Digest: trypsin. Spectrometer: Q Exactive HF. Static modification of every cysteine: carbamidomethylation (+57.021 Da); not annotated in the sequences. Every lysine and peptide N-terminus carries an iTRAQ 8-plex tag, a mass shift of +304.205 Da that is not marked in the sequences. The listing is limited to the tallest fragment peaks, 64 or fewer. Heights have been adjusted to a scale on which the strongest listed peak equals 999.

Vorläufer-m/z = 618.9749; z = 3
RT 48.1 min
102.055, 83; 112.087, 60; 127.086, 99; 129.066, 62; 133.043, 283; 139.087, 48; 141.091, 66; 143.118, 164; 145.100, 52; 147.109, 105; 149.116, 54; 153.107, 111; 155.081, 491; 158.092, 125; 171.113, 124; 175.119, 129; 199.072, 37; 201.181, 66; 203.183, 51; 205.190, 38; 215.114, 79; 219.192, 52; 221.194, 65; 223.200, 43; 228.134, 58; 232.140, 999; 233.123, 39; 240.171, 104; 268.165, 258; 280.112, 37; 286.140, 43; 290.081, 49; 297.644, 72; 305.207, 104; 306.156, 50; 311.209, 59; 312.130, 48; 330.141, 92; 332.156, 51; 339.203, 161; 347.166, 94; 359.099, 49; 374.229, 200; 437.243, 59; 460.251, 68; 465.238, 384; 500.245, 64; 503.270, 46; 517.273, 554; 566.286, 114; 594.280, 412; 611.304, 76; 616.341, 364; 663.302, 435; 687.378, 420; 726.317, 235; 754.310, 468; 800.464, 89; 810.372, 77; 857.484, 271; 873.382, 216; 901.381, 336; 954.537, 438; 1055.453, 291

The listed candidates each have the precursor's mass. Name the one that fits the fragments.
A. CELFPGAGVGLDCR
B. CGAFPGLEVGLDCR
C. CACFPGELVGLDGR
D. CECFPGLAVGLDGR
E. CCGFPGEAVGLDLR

Which one? D, CECFPGLAVGLDGR. Looking at matched b and y ions, we get 3 for A, 2 for B, 7 for C, 15 for D and 2 for E.

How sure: 99%
Ion assignments: y1 at 175.119 | y2 at 232.140 | y3 at 347.166 | y4 at 460.251 | y5 at 517.273 | y6 at 616.341 | y7 at 687.378 | y8 at 800.464 | y9 at 857.484 | y10 at 954.537 | b1 at 465.238 | b2 at 594.280 | b3 at 754.310 | b4 at 901.381 | b6 at 1055.453 | y1-NH3 at 158.092 | y2-NH3 at 215.114 | y3-NH3 at 330.141 | y5-NH3 at 500.245 | a1 at 437.243 | a2 at 566.286 | a3 at 726.317 | PG-CO internal at 127.086 | GL-CO internal at 143.118 | PG internal at 155.081 | GL internal at 171.113 | AVG internal at 228.134 | PGL internal at 268.165 | GLD internal at 286.140 | EC internal at 290.081 | PGLA internal at 339.203 | Imm-E at 102.055 | Imm-R-NH3 at 112.087 | Imm-C(cam) at 133.043